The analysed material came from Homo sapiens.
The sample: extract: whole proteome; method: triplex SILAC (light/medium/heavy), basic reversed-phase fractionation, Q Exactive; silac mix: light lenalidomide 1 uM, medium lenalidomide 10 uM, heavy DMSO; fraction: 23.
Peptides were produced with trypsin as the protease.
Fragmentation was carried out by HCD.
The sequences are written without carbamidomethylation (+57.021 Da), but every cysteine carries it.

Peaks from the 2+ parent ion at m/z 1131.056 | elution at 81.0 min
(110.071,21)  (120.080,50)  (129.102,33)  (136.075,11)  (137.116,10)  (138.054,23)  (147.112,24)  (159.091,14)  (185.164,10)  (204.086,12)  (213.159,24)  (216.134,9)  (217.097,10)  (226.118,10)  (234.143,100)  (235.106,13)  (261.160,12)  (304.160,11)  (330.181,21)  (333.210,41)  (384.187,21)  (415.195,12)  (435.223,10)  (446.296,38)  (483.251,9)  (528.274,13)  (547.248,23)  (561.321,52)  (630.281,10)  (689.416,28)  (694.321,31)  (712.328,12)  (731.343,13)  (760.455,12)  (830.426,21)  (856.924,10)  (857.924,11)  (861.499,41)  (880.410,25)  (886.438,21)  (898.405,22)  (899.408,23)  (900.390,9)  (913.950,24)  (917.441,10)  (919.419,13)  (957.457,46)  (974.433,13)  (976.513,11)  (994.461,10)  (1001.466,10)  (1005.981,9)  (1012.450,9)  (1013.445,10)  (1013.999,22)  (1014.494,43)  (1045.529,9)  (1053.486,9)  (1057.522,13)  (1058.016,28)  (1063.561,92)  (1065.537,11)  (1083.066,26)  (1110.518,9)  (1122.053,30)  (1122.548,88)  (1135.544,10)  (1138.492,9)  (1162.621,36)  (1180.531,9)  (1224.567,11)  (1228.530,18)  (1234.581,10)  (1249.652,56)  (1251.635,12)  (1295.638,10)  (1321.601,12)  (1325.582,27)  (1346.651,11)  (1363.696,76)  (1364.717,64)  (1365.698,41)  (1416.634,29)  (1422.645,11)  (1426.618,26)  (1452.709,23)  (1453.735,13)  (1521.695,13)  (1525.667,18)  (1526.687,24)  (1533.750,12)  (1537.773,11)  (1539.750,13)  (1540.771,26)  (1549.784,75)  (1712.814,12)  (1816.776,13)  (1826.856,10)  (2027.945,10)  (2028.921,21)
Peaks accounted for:
| m/z | ion |
|---|---|
| 147.112 | y1 |
| 234.143 | y2 |
| 333.210 | y3 |
| 446.296 | y4 |
| 561.321 | y5 |
| 689.416 | y6 |
| 760.455 | y7 |
| 861.499 | y8 |
| 976.513 | y9 |
| 1063.561 | y10 |
| 1162.621 | y11 |
| 1249.652 | y12 |
| 1363.696 | y13 |
| 1549.784 | y14 |
| 1712.814 | y15 |
| 856.924 | y15²⁺ |
| 1826.856 | y17 |
| 913.950 | y17²⁺ |
| 957.457 | y18²⁺ |
| 1013.999 | y19²⁺ |
| 1057.522 | y20²⁺ |
| 235.106 | b2 |
| 435.223 | b4 |
| 712.328 | b7 |
| 898.405 | b8 |
| 1012.450 | b9 |
| 2027.945 | b19 |
| 1014.494 | b19²⁺ |
| 1058.016 | b20²⁺ |
| 129.102 | y1-H2O |
| 216.134 | y2-H2O |
| 1045.529 | y10-H2O |
| 1346.651 | y13-NH3 |
| 217.097 | b2-H2O |
| 330.181 | b3-H2O |
| 694.321 | b7-H2O |
| 880.410 | b8-H2O |
| 1180.531 | b11-H2O |
| 899.408 | b17-H2O²⁺ |
| 1005.981 | b19-NH3²⁺ |
| 1122.053 | precursor-H2O²⁺ |
| 1122.548 | precursor-NH3²⁺ |
| 185.164 | internal LV-CO |
| 213.159 | internal LV |
| 120.080 | Imm-F |
| 136.075 | Imm-Y |
| 159.091 | Imm-W |
| 1013.445 | b9+i |
Best candidate: FSLSGGYWNSVSDTAKDLVSK
Probability correct: 99%
Modified residues: none | Formula: C101H153N25O34 | Bond coverage: 19 of 20 | Species: Homo sapiens | Measured neutral mass: 2260.097 Da